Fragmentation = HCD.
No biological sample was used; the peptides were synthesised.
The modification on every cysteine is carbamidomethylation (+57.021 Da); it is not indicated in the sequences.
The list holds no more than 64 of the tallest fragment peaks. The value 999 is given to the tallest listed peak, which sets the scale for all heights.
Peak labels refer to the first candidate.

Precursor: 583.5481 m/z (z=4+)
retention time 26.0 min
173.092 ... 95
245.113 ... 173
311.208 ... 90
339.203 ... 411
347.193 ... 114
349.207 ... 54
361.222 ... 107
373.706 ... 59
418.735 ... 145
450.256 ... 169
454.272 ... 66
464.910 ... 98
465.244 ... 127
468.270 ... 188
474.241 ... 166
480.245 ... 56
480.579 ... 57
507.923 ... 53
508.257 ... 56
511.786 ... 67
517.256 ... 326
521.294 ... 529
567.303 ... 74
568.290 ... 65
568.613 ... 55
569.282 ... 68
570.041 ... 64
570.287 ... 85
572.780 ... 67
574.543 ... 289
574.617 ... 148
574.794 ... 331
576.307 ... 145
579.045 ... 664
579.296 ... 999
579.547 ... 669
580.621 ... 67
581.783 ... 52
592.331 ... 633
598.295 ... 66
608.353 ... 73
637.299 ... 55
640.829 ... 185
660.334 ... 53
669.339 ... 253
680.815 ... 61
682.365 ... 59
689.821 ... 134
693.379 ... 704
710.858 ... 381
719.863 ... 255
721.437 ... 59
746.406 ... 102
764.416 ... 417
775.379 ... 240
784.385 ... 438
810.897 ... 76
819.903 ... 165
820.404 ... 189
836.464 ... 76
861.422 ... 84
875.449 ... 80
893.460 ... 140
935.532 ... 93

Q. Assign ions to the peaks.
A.
  349.207 y3
  450.256 y4
  521.294 y5
  592.331 y6
  693.379 y7
  347.193 y7 2+
  764.416 y8
  893.460 y9
  173.092 b2
  608.353 b6
  721.437 b7
  361.222 b7 2+
  836.464 b8
  418.735 b8 2+
  935.532 b9
  468.270 b9 2+
  511.786 b10 2+
  576.307 b11 2+
  640.829 b12 2+
  669.339 b13 2+
  719.863 b14 2+
  480.245 b14 3+
  784.385 b15 2+
  819.903 b16 2+
  580.621 b17 3+
  746.406 y8-H2O
  373.706 y8-H2O 2+
  875.449 y9-H2O
  581.783 y12-H2O 2+
  689.821 y14-H2O 2+
  567.303 b11-H2O 2+
  660.334 b13-H2O 2+
  710.858 b14-H2O 2+
  775.379 b15-H2O 2+
  810.897 b16-H2O 2+
  861.422 b17-H2O 2+
  579.045 precursor-H2O 4+
  579.296 precursor-NH3 4+
  480.579 b14 3+ iso1
  579.547 precursor-NH3 4+ iso1
  820.404 b16 2+ iso1

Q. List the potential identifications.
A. ATHKAVLDVSEEGTEATAATTTK (confidence 99%)

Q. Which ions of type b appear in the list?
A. b2, b6, b7, b8, b9, b10, b11, b12, b13, b14, b15, b16 and b17.

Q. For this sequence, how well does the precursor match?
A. Error +1.3 ppm vs. calculated m/z 583.5473.

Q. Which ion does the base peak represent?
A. m/z: 579.296 | Ion: precursor-NH3 4+ | Description: the whole peptide after loss of ammonia

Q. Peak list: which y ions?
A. y3, y4, y5, y6, y7, y8 and y9.